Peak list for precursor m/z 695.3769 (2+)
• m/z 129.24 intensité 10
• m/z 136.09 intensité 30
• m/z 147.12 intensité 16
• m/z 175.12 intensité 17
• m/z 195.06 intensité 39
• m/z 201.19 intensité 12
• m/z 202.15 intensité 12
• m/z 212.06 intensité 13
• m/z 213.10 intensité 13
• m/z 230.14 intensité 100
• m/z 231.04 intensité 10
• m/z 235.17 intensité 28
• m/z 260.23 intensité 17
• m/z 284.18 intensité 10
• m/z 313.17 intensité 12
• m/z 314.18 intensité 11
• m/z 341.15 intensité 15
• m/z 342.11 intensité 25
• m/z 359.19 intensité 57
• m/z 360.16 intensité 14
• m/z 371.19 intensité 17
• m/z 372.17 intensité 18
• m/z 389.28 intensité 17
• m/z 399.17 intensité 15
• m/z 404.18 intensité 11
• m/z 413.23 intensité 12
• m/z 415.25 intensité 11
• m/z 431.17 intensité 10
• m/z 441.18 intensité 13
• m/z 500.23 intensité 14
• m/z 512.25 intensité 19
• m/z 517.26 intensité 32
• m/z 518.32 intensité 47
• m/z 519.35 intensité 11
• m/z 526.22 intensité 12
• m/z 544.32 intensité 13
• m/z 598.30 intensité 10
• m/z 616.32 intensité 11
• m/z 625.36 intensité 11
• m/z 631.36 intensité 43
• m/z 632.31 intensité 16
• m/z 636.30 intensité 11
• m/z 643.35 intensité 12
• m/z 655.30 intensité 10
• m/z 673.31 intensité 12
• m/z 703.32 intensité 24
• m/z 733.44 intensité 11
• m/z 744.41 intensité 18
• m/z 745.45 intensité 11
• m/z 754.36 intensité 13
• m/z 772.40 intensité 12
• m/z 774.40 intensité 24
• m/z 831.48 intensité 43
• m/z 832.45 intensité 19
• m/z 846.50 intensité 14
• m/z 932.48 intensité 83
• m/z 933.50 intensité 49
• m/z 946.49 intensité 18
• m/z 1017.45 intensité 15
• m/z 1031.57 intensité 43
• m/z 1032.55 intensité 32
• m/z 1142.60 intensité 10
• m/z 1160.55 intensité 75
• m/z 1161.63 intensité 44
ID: TQEVTSLLEELK, 0.99
Mods: none
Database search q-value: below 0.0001
Measured neutral mass: 1388.739 Da
Labelled peaks:
147.12  y1
260.23  y2
389.28  y3
518.32  y4
631.36  y5
744.41  y6
831.48  y7
932.48  y8
1031.57  y9
1160.55  y10
230.14  b2
359.19  b3
371.19  y3-18
372.17  y3-17
500.23  y4-18
1142.60  y10-18
212.06  b2-18
213.10  b2-17
341.15  b3-18
342.11  b3-17
441.18  b4-17
360.16  b3 iso1
519.35  y4 iso1
632.31  y5 iso1
745.45  y6 iso1
832.45  y7 iso1
933.50  y8 iso1
1032.55  y9 iso1
1161.63  y10 iso1

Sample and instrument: This sample is of Trichodesmium erythraeum IMS101 origin. Proteins were proteolysed with trypsin. Instrument: Orbitrap Fusion. Fragment masses are of low resolution, good to about 0.5 m/z.